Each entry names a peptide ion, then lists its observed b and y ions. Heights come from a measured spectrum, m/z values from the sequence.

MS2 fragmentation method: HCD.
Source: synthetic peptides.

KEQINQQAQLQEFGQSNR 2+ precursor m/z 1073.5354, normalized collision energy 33
175.119(0.370) = y1+
258.145(0.190) = b2+
289.162(0.180) = y2+
376.194(0.470) = y3+
386.203(0.530) = b3+
499.287(0.530) = b4+
504.252(0.200) = y4+
561.274(0.980) = y5+
613.330(0.320) = b5+
703.345(0.030) = y12++
708.342(1.000) = y6+
741.389(0.300) = b6+
837.385(0.780) = y7+
869.448(0.180) = b7+
940.485(0.230) = b8+
944.967(0.040) = y16++
965.444(0.850) = y8+
1009.488(0.050) = y17++
1068.543(0.160) = b9+
1078.528(0.770) = y9+
1181.627(0.100) = b10+
1206.586(0.580) = y10+
1277.623(0.830) = y11+
1405.682(0.340) = y12+
1533.740(0.100) = y13+

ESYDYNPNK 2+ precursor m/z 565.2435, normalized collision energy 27
147.113(0.080) = y1+
217.082(0.160) = b2+
261.156(0.110) = y2+
358.208(1.000) = y3+
457.206(0.180) = y7++
472.251(0.530) = y4+
495.172(0.020) = b4+
500.722(0.020) = y8++
635.315(0.600) = y5+
750.342(0.800) = y6+
772.278(0.010) = b6+
913.405(0.400) = y7+
1000.437(0.090) = y8+

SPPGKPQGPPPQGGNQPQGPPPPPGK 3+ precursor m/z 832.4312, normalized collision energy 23
185.092(0.222) = b2+
301.187(0.111) = y3+
398.240(0.185) = y4+
467.261(0.148) = b5+
472.253(0.074) = b10++
486.269(0.444) = y10++
495.293(0.148) = y5+
550.298(0.074) = y11++
584.809(0.074) = b12++
592.345(0.074) = y6+
641.831(0.037) = b14++
664.341(0.148) = y14++
689.398(0.185) = y7+
692.373(0.074) = b7+
698.852(0.111) = b15++
746.420(0.185) = y8+
749.394(0.148) = b8+
762.881(0.889) = b16++
776.897(0.074) = y16++
825.423(0.148) = y17++
873.950(0.185) = y18++
874.478(0.111) = y9+
875.437(0.185) = b18++
902.460(0.074) = y19++
903.948(0.222) = b19++
952.474(0.037) = b20++
971.531(1.000) = y10+
1001.000(0.111) = b21++
1015.016(0.259) = y21++
1049.527(0.111) = b22++
1098.053(0.074) = b23++
1107.574(0.074) = y23++
1156.101(0.741) = y24++
1168.611(0.074) = b12+
1175.090(0.074) = b25++
1327.675(0.074) = y14+
1396.697(0.037) = b15+
1524.755(0.148) = b16+

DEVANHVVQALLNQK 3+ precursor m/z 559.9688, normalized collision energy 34
147.113(0.100) = y1+
245.077(1.000) = b2+
275.171(0.100) = y2+
308.195(0.020) = y5++
333.646(0.030) = b6++
344.145(0.090) = b3+
383.180(0.020) = b7++
389.214(0.270) = y3+
415.182(0.010) = b4+
432.714(0.010) = b8++
496.743(0.030) = b9++
502.298(0.260) = y4+
532.262(0.020) = b10++
575.341(0.110) = y10++
615.382(0.120) = y5+
632.362(0.060) = y11++
666.284(0.060) = b6+
667.881(0.140) = y12++
686.420(0.170) = y6+
717.415(0.200) = y13++
765.353(0.070) = b7+
814.478(0.080) = y7+
864.421(0.050) = b8+
913.547(0.130) = y8+
992.480(0.010) = b9+
1012.615(0.050) = y9+
1063.517(0.020) = b10+

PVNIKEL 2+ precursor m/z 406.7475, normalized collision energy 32
132.102(0.260) = y1+
197.128(0.640) = b2+
311.171(1.000) = b3+
341.200(0.120) = b6++
389.239(0.790) = y3+
424.255(0.220) = b4+
502.324(0.140) = y4+
552.350(0.050) = b5+
616.366(0.230) = y5+
715.435(0.160) = y6+

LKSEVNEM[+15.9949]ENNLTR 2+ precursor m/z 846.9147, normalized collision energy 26
175.119(0.200) = y1+
242.186(0.740) = b2+
276.167(0.220) = y2+
329.218(0.180) = b3+
389.251(0.080) = y3+
458.261(0.280) = b4+
503.294(0.140) = y4+
557.329(0.340) = b5+
617.337(0.340) = y5+
618.288(0.060) = y10++
671.372(0.160) = b6+
726.325(0.180) = y12++
746.379(0.260) = y6+
790.373(0.480) = y13++
800.415(0.160) = b7+
893.415(0.480) = y7+
1022.457(0.280) = y8+
1076.493(0.080) = b9+
1136.500(1.000) = y9+
1235.568(0.380) = y10+
1364.611(0.160) = y11+
1451.643(0.860) = y12+

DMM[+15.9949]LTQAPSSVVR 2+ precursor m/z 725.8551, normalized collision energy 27
175.119(0.080) = y1+
247.075(0.070) = b2+
274.187(0.060) = y2+
373.256(0.030) = y3+
394.110(0.680) = b3+
460.288(0.020) = y4+
507.194(0.150) = b4+
547.320(0.030) = y5+
602.821(0.050) = y11++
608.242(0.150) = b5+
644.373(1.000) = y6+
715.410(0.670) = y7+
736.300(0.030) = b6+
807.338(0.110) = b7+
843.468(0.450) = y8+
944.516(0.490) = y9+
1057.600(0.240) = y10+
1204.635(0.020) = y11+

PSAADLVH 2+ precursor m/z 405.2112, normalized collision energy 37
156.077(1.000) = y1+
185.092(0.110) = b2+
255.145(0.210) = y2+
256.129(0.030) = b3+
327.166(0.030) = b4+
368.229(0.050) = y3+
442.193(0.130) = b5+
483.256(0.020) = y4+
554.293(0.020) = y5+
625.330(0.030) = y6+
712.362(0.070) = y7+

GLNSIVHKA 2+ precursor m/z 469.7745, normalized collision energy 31
171.113(0.550) = b2+
218.150(0.510) = y2+
285.156(0.130) = b3+
327.700(0.070) = y6++
355.209(0.920) = y3+
372.188(0.090) = b4+
384.722(0.320) = y7++
441.264(0.080) = y8++
454.277(0.490) = y4+
567.361(0.290) = y5+
654.393(0.650) = y6+
721.399(0.050) = b7+
768.436(1.000) = y7+

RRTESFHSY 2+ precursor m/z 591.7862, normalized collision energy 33
182.081(0.060) = y1+
269.113(0.190) = y2+
389.204(0.130) = b6++
406.172(0.180) = y3+
457.733(1.000) = b7++
501.249(0.500) = b8++
553.241(0.050) = y4+
777.400(0.180) = b6+
914.459(0.070) = b7+
1026.464(0.060) = y8+

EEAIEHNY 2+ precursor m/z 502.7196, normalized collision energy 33
182.081(0.350) = y1+
259.092(0.390) = b2+
296.124(0.240) = y2+
330.130(0.090) = b3+
338.158(0.100) = y5++
433.183(0.830) = y3+
562.226(1.000) = y4+
675.310(0.400) = y5+
709.315(0.050) = b6+
746.347(0.720) = y6+

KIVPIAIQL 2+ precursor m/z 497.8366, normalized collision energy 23
132.102(0.230) = y1+
260.160(0.490) = y2+
311.718(0.110) = b6++
341.255(0.620) = b3+
368.260(0.280) = b7++
373.245(0.080) = y3+
432.289(0.110) = b8++
444.282(0.040) = y4+
551.392(0.170) = b5+
622.429(1.000) = b6+
654.419(0.590) = y6+
735.513(0.980) = b7+
753.487(0.040) = y7+
863.571(0.450) = b8+

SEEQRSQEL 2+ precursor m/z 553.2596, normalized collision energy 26
132.102(0.230) = y1+
217.082(0.900) = b2+
261.145(0.140) = y2+
346.124(0.160) = b3+
389.203(0.040) = y3+
423.191(0.140) = b7++
445.222(0.100) = y7++
476.235(0.030) = y4+
487.712(0.570) = b8++
509.744(0.030) = y8++
630.284(0.210) = b5+
632.336(0.190) = y5+
717.316(0.160) = b6+
760.395(0.340) = y6+
845.375(0.720) = b7+
889.437(1.000) = y7+
974.417(0.390) = b8+
1018.480(0.030) = y8+